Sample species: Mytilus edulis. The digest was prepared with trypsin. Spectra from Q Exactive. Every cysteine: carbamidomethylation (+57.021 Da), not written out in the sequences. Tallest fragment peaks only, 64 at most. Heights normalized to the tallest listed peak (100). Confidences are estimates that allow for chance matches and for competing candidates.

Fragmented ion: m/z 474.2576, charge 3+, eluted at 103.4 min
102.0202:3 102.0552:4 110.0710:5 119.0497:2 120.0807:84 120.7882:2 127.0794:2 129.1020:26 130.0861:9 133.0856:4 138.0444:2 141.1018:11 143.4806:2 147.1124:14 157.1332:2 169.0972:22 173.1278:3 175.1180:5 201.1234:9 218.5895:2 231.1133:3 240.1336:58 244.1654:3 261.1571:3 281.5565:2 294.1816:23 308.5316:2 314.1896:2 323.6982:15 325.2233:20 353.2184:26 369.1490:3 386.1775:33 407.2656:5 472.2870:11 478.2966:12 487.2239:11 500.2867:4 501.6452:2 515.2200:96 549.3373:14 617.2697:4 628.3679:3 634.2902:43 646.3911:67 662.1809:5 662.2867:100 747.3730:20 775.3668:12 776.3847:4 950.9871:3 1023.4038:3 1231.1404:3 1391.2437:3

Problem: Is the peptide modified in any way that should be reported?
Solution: The answer is no.

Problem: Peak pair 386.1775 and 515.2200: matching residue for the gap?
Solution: The difference is 129.0425, which corresponds to glutamate (E), residue mass 129.0426.

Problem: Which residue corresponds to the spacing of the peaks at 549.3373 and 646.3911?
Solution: The observed gap, 97.0538, agrees with the residue mass of proline (P), 97.0528.

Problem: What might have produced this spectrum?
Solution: RNDEFLPAALFK, probability 99%

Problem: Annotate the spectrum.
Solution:
102.06  immonium E
120.08  immonium F
129.10  y1-H2O
130.09  y1-NH3
141.10  internal-PA-CO
147.11  y1
169.10  internal-PA
240.13  internal-PAA
261.16  internal-FL
294.18  y2
323.70  y6++
353.22  internal-LPAA
369.15  b3-NH3
386.18  b3
407.27  y3
478.30  y4
487.22  a4
500.29  internal-PAALF
515.22  b4
549.34  y5
634.29  a5
646.39  y6
662.29  b5
747.37  a6
775.37  b6

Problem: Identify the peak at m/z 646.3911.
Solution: The ion y6 gives the peak at m/z 646.3911; it corresponds to the last 6 residues (PAALFK), charge 1+.

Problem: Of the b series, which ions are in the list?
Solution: b3, b4, b5 and b6.

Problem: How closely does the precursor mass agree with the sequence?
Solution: A theoretical m/z of 474.2576 puts the error at -0.1 ppm.

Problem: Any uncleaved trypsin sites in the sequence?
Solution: missed=1; after R1.